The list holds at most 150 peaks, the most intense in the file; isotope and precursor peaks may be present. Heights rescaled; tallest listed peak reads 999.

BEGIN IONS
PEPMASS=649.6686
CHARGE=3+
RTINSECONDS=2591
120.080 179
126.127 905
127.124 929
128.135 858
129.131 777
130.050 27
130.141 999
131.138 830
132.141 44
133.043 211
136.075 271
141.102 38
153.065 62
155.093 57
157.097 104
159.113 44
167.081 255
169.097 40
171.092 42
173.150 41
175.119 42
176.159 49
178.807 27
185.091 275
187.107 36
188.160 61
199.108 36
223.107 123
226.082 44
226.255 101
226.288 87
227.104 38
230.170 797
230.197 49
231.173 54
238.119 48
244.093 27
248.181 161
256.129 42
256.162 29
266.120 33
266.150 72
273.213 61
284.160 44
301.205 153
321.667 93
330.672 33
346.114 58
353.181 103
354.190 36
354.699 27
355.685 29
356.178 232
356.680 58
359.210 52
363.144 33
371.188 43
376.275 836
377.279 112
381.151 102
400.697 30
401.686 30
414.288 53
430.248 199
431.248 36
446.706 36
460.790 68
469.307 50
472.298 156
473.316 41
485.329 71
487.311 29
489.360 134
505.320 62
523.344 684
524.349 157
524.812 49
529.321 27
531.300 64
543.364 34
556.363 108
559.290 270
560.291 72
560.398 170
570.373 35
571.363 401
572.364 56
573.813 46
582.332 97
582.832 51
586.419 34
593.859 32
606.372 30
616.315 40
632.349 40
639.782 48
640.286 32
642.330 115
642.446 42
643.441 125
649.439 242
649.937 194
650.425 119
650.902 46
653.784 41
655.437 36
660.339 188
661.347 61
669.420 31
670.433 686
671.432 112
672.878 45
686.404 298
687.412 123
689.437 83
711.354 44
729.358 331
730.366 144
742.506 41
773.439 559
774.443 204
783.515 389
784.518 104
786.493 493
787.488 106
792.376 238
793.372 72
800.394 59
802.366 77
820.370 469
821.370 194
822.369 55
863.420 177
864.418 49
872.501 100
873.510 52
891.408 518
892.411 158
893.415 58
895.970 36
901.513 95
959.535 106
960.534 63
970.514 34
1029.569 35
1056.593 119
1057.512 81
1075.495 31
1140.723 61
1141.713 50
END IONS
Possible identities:
* (tmt)-AEETC(cam)APSVSYFK(tmt): very high, 99%
Modified residues: a TMT 6/10/11-plex tag on the N-terminus, carbamidomethylation on C5 and a TMT 6/10/11-plex tag on K13
Monoisotopic mass: 1945.9861 Da
Precursor error: -1.1 ppm
Intensity explained: 60%
Bond coverage: 12 of 12
From protein: G1/S-specific cyclin-D1 (CCND1, P24385)
Position in protein: 34-46
Species: Homo sapiens
Precursor neutral mass: 1945.984 Da
Order not fixed by the main ion series: none
Explained peaks: 120.080: imm(F), 126.127: reporter, 127.124: reporter, 128.135: reporter, 129.131: reporter, 130.141: reporter, 131.138: reporter, 132.141: reporter isotope, 133.043: imm(C(cam)), 136.075: imm(Y), 230.170: intact tag, 231.173: intact tag isotope, 238.119: APS-H2O internal, 256.129: APS internal, 266.150: PSV-H2O internal, 273.213: a1+, 284.160: PSV internal, 301.205: b1+, 376.275: y1+, 377.279: y1+ isotope, 430.248: b2+, 431.248: b2+ isotope, 523.344: y2+, 524.349: y2+ isotope, 531.300: a3+, 559.290: b3+, 560.291: b3+ isotope, 642.330: b4-H2O+, 660.339: b4+, 661.347: b4+ isotope, 686.404: y3+, 687.412: y3+ isotope, 773.439: y4+, 774.443: y4+ isotope, 792.376: a5+, 802.366: b5-H2O+, 820.370: b5+, 821.370: b5+ isotope, 822.369: b5+ 2nd isotope, 872.501: y5+, 873.510: y5+ isotope, 891.408: b6+, 892.411: b6+ isotope, 893.415: b6+ 2nd isotope, 959.535: y6+, 960.534: y6+ isotope, 1056.593: y7+, 1075.495: b8+

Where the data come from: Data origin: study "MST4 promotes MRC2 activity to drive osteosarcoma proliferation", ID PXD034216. The sample originates from Homo sapiens. Sample details: strain: SaOS-2; material: osteosarcoma cells; tmt mix: MST4 overexpression and empty vector control, three replicates each. The enzyme used for digestion was trypsin. Run on Orbitrap Fusion, fragmented with HCD.